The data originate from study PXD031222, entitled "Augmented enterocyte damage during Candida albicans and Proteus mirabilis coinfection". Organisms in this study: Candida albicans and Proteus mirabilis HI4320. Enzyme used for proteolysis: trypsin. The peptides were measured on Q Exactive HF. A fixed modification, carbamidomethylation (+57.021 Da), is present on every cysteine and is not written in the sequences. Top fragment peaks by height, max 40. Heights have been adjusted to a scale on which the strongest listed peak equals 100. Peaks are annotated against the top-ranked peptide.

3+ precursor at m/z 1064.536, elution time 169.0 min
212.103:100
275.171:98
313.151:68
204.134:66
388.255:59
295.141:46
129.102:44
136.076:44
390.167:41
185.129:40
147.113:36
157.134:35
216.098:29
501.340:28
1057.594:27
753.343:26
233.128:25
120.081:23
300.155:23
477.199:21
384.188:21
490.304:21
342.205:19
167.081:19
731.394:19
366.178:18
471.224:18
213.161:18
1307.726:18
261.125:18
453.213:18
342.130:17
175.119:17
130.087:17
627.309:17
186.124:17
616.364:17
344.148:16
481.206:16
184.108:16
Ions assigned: 129.10: y1-H2O | 130.09: y1-NH3 | 136.08: imm Y | 147.11: y1 | 157.13: a2 | 184.11: int PN-CO | 185.13: b2 | 186.12: y2-H2O | 204.13: y2 | 212.10: int PN | 213.16: int IV | 216.10: int NT | 233.13: int PY-CO | 261.13: int PY | 275.17: y3 | 295.14: int PNT-H2O | 300.16: b3 | 313.15: int PNT | 342.21: int DII | 344.15: int IDD | 384.19: int PNTA | 388.26: y4 | 390.17: int PYE | 471.22: int PNTAS | 477.20: int SPYE | 501.34: y5 | 616.36: y6 | 731.39: y7 | 753.34: b8-NH3 | 1057.59: y10 | 1307.73: y12
Sequence: LADPNTASPYESYLQYAHIVNIDDIIAGK (90%)
Formula: C144H219N35O47
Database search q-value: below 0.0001
Protein: Periplasmic oligopeptide-binding protein OppA (oppA, B4EXB0)
Protein positions: 127-155
Measured neutral mass: 3190.586 Da